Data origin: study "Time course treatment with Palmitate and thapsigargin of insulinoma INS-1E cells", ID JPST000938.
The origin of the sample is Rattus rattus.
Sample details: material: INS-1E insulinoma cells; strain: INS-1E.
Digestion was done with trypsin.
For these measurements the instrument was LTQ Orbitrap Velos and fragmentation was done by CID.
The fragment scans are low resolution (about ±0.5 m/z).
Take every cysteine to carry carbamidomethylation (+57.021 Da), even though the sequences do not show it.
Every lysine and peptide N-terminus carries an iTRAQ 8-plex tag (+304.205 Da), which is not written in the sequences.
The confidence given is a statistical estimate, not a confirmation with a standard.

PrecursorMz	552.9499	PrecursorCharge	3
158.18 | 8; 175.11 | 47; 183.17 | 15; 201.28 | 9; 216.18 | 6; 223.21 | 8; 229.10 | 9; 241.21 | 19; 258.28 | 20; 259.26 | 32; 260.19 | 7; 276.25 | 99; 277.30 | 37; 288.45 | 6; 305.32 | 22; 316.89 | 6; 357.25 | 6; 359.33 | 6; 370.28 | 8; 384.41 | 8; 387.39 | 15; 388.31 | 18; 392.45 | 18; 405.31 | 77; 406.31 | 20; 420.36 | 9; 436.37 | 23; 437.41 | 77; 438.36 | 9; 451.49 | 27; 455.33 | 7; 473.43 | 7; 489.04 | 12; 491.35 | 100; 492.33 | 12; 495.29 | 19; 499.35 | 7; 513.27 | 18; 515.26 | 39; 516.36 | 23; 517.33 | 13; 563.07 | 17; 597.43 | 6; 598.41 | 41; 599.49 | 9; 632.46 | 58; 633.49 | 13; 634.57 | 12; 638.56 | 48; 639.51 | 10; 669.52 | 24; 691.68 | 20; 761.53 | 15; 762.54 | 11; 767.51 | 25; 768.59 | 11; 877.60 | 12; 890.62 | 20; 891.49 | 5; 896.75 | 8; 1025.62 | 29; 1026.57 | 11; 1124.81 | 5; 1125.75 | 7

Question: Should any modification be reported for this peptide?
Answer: No, none to report.

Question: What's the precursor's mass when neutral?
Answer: In daltons, 1655.828, from (m/z − 1.00728) × 3.

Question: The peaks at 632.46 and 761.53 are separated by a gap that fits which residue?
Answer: The separation is 129.07, consistent with glutamate (E) at residue mass 129.04.

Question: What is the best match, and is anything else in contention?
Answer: SVFEEEVQETR
Estimated confidence: confident, 99%

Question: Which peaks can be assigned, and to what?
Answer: y1-NH3 (158.18), y1 (175.11), y2-H2O (258.28), y2-NH3 (259.26), y2 (276.25), y5^2+ (316.89), b4^2+ (384.41), y3-H2O (387.39), y3-NH3 (388.31), b1 (392.45), y3 (405.31), y3 M+1 (406.31), b2-H2O (473.43), b2 (491.35), b2 M+1 (492.33), b6^2+ (513.27), b7^2+ (563.07), y5 (632.46), b3 (638.56), b3 M+1 (639.51), b9^2+ (691.68), y6 (761.53), b4 (767.51), b4 M+1 (768.59), y7 (890.62), y7 M+1 (891.49), b5 (896.75), b6 (1025.62), b6 M+1 (1026.57), b7 (1124.81)

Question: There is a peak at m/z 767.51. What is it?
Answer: The peak at m/z 767.51 is the ion b4, which here means the first 4 residues (SVFE), charge 1+.

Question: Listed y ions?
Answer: y1, y2, y3, y5, y6 and y7.

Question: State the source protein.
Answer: Lamin B2 (Lmnb2, D3ZLC1, Rattus norvegicus), residues 220 to 230.

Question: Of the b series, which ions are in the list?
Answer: b1, b2, b3, b4, b5, b6, b7 and b9.